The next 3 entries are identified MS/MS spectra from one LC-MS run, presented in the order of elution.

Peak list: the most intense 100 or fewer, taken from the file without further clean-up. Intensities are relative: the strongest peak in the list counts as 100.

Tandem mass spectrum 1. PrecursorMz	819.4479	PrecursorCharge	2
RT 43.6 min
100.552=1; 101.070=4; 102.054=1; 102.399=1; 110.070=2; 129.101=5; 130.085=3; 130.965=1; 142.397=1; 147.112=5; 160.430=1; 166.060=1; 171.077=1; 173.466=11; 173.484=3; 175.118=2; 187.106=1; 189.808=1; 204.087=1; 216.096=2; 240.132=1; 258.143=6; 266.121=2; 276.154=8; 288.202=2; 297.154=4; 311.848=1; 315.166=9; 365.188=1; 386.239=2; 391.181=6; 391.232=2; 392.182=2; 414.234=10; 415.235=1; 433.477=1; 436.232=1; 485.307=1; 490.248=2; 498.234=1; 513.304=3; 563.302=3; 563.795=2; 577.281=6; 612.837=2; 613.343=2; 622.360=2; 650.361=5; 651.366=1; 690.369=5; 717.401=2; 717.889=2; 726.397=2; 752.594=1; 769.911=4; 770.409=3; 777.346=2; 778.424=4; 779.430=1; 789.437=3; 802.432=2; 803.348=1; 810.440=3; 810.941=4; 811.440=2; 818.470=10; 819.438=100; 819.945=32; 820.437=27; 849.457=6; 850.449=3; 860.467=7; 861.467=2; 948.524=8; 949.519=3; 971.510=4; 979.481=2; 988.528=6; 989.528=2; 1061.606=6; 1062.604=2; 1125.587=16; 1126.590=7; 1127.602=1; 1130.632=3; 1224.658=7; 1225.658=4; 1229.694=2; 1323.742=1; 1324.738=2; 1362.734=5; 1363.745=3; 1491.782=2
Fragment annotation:
147.11 y1
276.15 y2
391.18 y3
490.25 y4
577.28 y5
690.37 y6
789.44 y7
860.47 y8
988.53 y9
1125.59 y10
563.30 y10++
1224.66 y11
612.84 y11++
1323.74 y12
726.40 y13++
769.91 y14++
187.11 b2
315.17 b3
414.23 b4
513.30 b5
650.36 b6
778.42 b7
849.46 b8
948.52 b9
1061.61 b10
1362.73 b13
1491.78 b14
129.10 y1-H2O
130.09 y1-NH3
258.14 y2-H2O
971.51 y9-NH3
717.40 y13-H2O++
717.89 y13-NH3++
297.15 b3-H2O
1130.63 b11-H2O
1229.69 b12-H2O
386.24 a4
485.31 a5
810.44 precursor-H2O++
810.94 precursor-NH3++
216.10 int(SQ)
436.23 int(VHQA)
101.07 imm Q
102.05 imm E
110.07 imm H
392.18 y3 13C
415.24 b4 13C
613.34 y11++ 13C
651.37 b6 13C
770.41 y14++ 13C
779.43 b7 13C
811.44 precursor-NH3++ 13C
861.47 y8 13C
949.52 b9 13C
989.53 y9 13C
1062.60 b10 13C
1126.59 y10 13C
1127.60 y10 13C2
1225.66 y11 13C
1324.74 y12 13C
1363.75 b13 13C
Match: VSQVVHQAVLSVDEK
ID confidence: 99%

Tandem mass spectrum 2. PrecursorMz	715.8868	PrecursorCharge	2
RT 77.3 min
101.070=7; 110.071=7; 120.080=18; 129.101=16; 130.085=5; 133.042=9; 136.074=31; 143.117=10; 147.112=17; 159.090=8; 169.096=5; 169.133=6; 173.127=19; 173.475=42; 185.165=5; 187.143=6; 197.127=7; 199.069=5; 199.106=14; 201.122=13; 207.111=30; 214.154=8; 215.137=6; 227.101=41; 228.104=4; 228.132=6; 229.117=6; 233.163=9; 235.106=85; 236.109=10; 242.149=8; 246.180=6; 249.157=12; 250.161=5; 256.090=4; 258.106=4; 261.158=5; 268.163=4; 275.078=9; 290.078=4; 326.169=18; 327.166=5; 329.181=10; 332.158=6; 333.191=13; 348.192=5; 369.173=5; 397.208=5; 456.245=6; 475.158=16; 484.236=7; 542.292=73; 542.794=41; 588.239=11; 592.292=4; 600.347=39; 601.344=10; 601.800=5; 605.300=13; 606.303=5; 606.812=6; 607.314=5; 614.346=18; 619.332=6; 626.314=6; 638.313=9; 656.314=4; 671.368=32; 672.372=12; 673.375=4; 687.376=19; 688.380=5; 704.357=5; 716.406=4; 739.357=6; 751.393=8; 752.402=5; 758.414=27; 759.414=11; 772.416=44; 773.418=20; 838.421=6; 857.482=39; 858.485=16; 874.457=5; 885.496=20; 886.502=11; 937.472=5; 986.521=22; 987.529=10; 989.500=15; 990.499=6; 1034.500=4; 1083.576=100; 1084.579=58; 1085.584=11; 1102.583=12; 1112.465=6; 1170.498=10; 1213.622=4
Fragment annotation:
147.11 y1
333.19 y2
600.35 y5
687.38 y6
758.41 y7
857.48 y8
986.52 y9
1083.58 y10
542.29 y10++
235.11 b2
348.19 b3
129.10 y1-H2O
130.09 y1-NH3
207.11 a2
199.11 int(PE-CO)
201.12 int(EV-CO)
227.10 int(PE)
229.12 int(EV)
268.16 int(PGI)
326.17 int(PEV)
397.21 int(PEVA)
484.24 int(PEVAS)
136.07 imm Y
159.09 imm W
228.10 int(PE) 13C
236.11 b2 13C
542.79 y10++ 13C
688.38 y6 13C
759.41 y7 13C
858.49 y8 13C
987.53 y9 13C
1084.58 y10 13C
1085.58 y10 13C2
Match: YAIPEVASPGIWK
ID confidence: 99%
Looks chimeric with: GGC(+57.02)EAIVDTGTSLITGPAAEVK, charge 3, m/z 716.03; its peaks: y2 246.18, b3 275.08, b5 475.16, b6 588.24, y6 614.35, y7 671.37, y8 772.42, y9 885.50

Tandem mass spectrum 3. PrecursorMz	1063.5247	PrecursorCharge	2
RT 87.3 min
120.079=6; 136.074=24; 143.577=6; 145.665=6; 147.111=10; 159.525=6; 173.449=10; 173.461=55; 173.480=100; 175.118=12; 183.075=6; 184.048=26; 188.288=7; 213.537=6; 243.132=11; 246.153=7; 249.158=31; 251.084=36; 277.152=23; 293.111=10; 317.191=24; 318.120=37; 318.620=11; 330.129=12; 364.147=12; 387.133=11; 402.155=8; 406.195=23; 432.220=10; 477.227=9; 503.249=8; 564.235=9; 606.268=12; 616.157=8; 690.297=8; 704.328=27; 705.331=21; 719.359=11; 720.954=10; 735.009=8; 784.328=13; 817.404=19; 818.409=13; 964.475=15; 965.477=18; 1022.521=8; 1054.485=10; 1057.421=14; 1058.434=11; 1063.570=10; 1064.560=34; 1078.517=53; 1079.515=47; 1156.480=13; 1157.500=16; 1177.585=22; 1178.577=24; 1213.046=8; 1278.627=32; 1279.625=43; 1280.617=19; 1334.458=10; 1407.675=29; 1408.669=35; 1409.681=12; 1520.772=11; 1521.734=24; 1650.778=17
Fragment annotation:
175.12 y1
246.15 y2
317.19 y3
432.22 y4
503.25 y5
704.33 y7
817.40 y8
964.48 y9
1078.52 y10
1177.59 y11
1278.63 y12
1407.68 y13
1520.77 y14
277.15 b2
406.20 b3
477.23 b4
606.27 b5
719.36 b6
249.16 a2
330.13 int(EAE)
364.15 int(YEA)
120.08 imm F
136.07 imm Y
705.33 y7 13C
818.41 y8 13C
1079.52 y10 13C
1279.63 y12 13C
1408.67 y13 13C
1409.68 y13 13C2
Match: LYEAELETVNFISNADAAR
ID confidence: 99%

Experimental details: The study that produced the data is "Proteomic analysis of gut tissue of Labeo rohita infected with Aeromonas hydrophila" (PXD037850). The sample under study is from Labeo rohita. Proteins were subjected to digestion with trypsin. Setup: Orbitrap Fusion, HCD.